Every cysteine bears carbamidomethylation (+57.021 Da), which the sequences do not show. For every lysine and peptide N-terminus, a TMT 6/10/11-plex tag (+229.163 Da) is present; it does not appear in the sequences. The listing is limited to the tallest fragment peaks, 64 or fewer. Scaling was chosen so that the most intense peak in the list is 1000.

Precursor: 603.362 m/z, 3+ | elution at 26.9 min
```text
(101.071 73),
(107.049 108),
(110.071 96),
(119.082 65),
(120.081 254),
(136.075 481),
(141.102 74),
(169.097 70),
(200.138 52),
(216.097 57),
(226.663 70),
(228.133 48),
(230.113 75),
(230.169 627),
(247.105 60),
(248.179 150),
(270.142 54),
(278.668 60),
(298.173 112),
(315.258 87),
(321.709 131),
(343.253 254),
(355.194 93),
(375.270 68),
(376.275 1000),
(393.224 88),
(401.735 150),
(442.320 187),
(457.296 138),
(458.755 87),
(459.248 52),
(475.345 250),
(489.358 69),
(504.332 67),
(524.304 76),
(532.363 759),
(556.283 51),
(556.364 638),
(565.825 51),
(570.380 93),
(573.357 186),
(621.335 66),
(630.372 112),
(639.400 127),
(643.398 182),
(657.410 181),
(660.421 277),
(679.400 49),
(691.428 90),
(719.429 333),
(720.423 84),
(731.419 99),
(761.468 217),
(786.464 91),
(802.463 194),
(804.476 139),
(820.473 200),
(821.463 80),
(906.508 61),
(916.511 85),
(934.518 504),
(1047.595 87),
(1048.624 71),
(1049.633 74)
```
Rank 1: LVNYTNLTQGVK - confident, 99%
Modifications: only the fixed ones | Monoisotopic mass: 1807.0609 Da | Matched intensity: 64% | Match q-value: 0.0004 | Measured neutral mass: 1807.064 Da | Order not fixed by the main ion series: none
Fragment annotation: 376.28 is y1 | 475.35 is y2 | 532.36 is y3 | 660.42 is y4 | 761.47 is y5 | 343.25 is b1 | 442.32 is b2 | 556.36 is b3 | 719.43 is b4 | 820.47 is b5 | 934.52 is b6 | 1047.60 is b7 | 643.40 is y4-NH3 | 802.46 is b5-H2O | 916.51 is b6-H2O | 315.26 is a1 | 691.43 is a4 | 200.14 is int NL-CO | 216.10 is int TN | 228.13 is int NL | 230.11 is int TQ | 101.07 is imm. Q | 136.08 is imm. Y | 230.17 is whole tag

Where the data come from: The biological material was derived from Gallus gallus. Sample details: strain: specific-pathogen-free chicken; material: bursa of Fabricius; fraction: 5. For digestion, trypsin was used. Data were collected with HCD fragmentation on Q Exactive Plus.